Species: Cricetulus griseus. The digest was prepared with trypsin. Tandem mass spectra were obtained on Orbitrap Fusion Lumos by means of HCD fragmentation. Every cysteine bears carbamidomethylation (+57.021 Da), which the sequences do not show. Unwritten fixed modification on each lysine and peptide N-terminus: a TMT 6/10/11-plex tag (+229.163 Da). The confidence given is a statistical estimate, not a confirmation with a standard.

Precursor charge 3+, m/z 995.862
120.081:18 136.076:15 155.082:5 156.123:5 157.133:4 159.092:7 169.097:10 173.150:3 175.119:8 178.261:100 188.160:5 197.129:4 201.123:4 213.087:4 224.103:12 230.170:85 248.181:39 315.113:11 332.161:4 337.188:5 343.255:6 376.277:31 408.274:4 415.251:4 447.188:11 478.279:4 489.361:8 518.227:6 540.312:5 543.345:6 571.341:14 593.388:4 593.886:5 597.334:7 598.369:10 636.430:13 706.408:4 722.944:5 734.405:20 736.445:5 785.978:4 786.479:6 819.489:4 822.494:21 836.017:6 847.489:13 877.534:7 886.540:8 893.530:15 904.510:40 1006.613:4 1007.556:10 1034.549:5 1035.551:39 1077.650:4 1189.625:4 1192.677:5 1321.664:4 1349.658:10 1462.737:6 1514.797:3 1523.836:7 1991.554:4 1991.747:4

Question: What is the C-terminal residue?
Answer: Residue: lysine (K).

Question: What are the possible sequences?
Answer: GQGVYLGMPGCLPAYDALAGEFIK (0.99)

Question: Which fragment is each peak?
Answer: whole tag = 230.170; b7 = 904.510; b8 = 1035.551; y1 = 376.277; y5 = 822.494; b5 = 734.405; F immonium = 120.081; Y immonium = 136.076; y6 = 893.530; b4 = 571.341; b6 = 847.489; y3 = 636.430; internal PAYD = 447.188; internal PGC = 315.113; a8 = 1007.556; b11 = 1349.658; y2 = 489.361; y12 = 1523.836; b12 = 1462.737; a4 = 543.345; internal PAYDA = 518.227; y9 = 1192.677; a11 = 1321.664; y7 = 1006.613; a6 = 819.489; a5 = 706.408; y8 = 1077.650; b2 = 415.251; internal PAY = 332.161; b10 = 1189.625

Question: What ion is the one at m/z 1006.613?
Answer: The identity of the m/z 1006.613 peak is y7: the last 7 residues (LAGEFIK), charge 1+.